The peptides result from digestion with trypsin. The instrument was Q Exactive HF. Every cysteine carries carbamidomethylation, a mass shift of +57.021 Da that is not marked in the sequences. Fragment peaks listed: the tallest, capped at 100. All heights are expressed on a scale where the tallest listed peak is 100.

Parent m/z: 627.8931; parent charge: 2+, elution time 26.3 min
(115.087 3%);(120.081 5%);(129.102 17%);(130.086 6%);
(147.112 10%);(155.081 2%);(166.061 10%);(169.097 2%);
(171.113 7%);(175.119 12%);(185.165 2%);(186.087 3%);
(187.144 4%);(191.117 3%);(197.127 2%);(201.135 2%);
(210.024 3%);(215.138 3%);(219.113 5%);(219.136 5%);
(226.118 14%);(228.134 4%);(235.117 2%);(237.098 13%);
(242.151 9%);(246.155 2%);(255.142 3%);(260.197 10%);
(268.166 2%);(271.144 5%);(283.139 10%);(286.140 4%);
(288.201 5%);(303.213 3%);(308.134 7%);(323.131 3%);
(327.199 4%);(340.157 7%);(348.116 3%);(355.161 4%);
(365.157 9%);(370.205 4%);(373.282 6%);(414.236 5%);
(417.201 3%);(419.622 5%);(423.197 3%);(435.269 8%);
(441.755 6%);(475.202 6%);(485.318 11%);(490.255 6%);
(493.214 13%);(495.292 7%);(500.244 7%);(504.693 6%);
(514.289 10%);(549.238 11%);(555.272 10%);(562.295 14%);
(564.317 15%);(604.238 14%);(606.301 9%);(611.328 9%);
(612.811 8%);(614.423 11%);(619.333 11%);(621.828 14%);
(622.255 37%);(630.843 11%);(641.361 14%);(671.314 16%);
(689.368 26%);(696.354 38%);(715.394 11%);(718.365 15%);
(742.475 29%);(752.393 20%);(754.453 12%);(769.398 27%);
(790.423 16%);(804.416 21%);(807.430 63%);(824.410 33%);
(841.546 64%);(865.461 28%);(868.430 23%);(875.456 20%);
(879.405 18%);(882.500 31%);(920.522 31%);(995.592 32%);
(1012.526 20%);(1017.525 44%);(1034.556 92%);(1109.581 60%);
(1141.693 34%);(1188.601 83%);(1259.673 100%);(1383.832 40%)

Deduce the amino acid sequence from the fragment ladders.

Charge 2+ and m/z 627.8931 put the neutral mass of the precursor at 1253.772 Da.

y-ion series, C-terminus onward, starting at 19.018 (water plus a proton):
y1 147.112: +128.094 = K
y2 260.197: +113.085 = L/I
y3 373.282: +113.085 = L/I
y5 614.423: +241.141 = a gap that could be L/I + Q
y6 742.475: +128.052 = Q
y7 841.546: +99.071 = V
y ion 1141.693: +300.147 = a gap, not read here
Last y ion to MH+: 113.09 = L/I

Beginning at a proton (1.007), read the b ions from the N-terminus:
b2 171.113: +170.106 = a gap that could be A + V, or G + L/I
b3 286.140: +115.027 = D
b4 414.236: +128.096 = K
b6 641.361: +227.125 = a gap that could be A + R, or L/I + N, or Q + V
b7 754.453: +113.092 = L/I
b8 882.500: +128.047 = Q
b9 995.592: +113.092 = L/I
MH+ - H2O - last b ion: 241.18 = a gap that could be K + L/I

From b 171.113, y 1141.693 and the neutral mass: 57.02 = G

The peptide that matches is LGDKVQIQIIK, with a calculated mass of 1253.771 Da. The ladders do not distinguish L from I.

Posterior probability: 0.99
Interpreted peaks:
  129.102 y(1)-H2O
  130.086 y(1)-NH3
  147.112 y(1)
  171.113 b(2)
  260.197 y(2)
  286.140 b(3)
  370.205 internal-QIQ
  373.282 y(3)
  414.236 b(4)
  441.755 b(8)++
  485.318 y(8)++
  495.292 b(5)-H2O
  614.423 y(5)
  641.361 b(6)
  742.475 y(6)
  754.453 b(7)
  841.546 y(7)
  882.500 b(8)
  995.592 b(9)
  1141.693 y(10)